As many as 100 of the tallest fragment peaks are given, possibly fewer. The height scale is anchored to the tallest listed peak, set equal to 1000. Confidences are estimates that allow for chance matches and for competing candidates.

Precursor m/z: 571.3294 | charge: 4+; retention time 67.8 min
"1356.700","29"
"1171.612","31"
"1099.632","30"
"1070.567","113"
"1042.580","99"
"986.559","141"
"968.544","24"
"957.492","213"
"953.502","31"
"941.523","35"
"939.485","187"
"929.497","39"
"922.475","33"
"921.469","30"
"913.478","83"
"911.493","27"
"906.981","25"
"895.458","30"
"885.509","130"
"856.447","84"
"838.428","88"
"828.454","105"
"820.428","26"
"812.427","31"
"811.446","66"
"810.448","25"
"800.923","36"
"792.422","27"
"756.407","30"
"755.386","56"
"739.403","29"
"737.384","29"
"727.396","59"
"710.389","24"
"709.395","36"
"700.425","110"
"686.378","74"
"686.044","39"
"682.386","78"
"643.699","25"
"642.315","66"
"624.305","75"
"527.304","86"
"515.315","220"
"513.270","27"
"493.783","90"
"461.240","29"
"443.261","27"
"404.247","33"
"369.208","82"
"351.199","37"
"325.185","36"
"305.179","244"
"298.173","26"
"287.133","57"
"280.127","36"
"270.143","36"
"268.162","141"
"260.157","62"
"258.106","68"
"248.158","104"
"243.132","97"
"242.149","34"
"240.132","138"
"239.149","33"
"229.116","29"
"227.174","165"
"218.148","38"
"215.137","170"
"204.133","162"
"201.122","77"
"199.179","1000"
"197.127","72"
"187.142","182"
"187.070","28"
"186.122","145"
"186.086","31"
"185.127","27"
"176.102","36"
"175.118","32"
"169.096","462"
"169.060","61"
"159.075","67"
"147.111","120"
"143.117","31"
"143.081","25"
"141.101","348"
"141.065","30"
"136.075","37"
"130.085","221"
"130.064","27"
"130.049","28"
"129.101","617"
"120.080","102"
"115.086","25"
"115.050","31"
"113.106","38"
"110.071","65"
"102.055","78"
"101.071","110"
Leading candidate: LIEGAIRDLTTITGQK(cam)PAVTK (about even)
Peak annotations:
101.07	Q immonium
102.06	E immonium
129.10	y1-H2O
130.09	y1-NH3
147.11	y1
199.18	a2
201.12	y4-NH3 2+
227.17	b2
242.15	int. GAI
248.16	y2
258.11	int. EGA
268.16	int. PAV
287.13	int. TGQ
369.21	int. PAVT
443.26	y8 2+
493.78	y9 2+
515.32	y5
686.04	y19 3+
686.38	y19 3+ 13C
700.43	y6
756.41	y14-H2O 2+
811.45	y7-NH3
885.51	y8
968.54	b18 2+
986.56	y9
1099.63	y10

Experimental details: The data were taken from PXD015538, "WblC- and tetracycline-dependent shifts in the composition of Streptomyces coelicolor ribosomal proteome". Sample origin: Streptomyces coelicolor A3(2). The sample: strain: A3(2); material: 70S ribosome fraction; genotype: wblC deletion mutant; treatment: tetracycline; dose: 0.25 µg/ml; time: 2 h. The peptides come from proteins digested with trypsin. The peptide ions were fragmented by HCD; the mass spectrometer was Q Exactive.